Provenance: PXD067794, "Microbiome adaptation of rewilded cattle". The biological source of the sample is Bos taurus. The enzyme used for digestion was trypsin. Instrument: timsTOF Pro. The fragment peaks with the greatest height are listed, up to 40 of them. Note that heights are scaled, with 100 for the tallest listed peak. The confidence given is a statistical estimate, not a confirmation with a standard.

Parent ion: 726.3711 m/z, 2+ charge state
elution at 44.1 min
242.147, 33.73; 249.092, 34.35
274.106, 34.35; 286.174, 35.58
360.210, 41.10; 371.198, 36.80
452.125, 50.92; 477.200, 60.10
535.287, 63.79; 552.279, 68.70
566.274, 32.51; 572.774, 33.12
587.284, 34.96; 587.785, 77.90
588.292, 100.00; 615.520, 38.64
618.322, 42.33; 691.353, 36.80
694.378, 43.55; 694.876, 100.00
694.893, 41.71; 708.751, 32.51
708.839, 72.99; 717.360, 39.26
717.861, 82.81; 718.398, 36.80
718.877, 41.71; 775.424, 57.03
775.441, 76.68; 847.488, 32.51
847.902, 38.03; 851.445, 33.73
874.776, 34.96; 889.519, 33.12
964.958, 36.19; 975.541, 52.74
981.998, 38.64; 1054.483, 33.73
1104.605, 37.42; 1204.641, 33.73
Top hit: TM[+15.9949]VESLSSAELLR
Confidence in the match: 90%
Modifications: oxidation on M2
Mass error: -4.2 ppm
Share of listed intensity explained: 19%
Organism: Bos taurus
Neutral mass: 1450.728 Da
Matched peaks:
242.147, 33.73 "unknown"; 249.092, 34.35 "b2"
274.106, 34.35 "unknown"; 286.174, 35.58 "unknown"
360.210, 41.10 "unknown"; 371.198, 36.80 "unknown"
452.125, 50.92 "unknown"; 477.200, 60.10 "b4"
535.287, 63.79 "unknown"; 552.279, 68.70 "unknown"
566.274, 32.51 "unknown"; 572.774, 33.12 "unknown"
587.284, 34.96 "unknown"; 587.785, 77.90 "unknown"
588.292, 100.00 "unknown"; 615.520, 38.64 "unknown"
618.322, 42.33 "unknown"; 691.353, 36.80 "unknown"
694.378, 43.55 "unknown"; 694.876, 100.00 "unknown"
694.893, 41.71 "unknown"; 708.751, 32.51 "unknown"
708.839, 72.99 "unknown"; 717.360, 39.26 "precursor-H2O^2"
717.861, 82.81 "precursor-NH3^2"; 718.398, 36.80 "unknown"
718.877, 41.71 "unknown"; 775.424, 57.03 "y7"
775.441, 76.68 "unknown"; 847.488, 32.51 "unknown"
847.902, 38.03 "unknown"; 851.445, 33.73 "unknown"
874.776, 34.96 "unknown"; 889.519, 33.12 "unknown"
964.958, 36.19 "unknown"; 975.541, 52.74 "y9"
981.998, 38.64 "unknown"; 1054.483, 33.73 "unknown"
1104.605, 37.42 "y10"; 1204.641, 33.73 "unknown"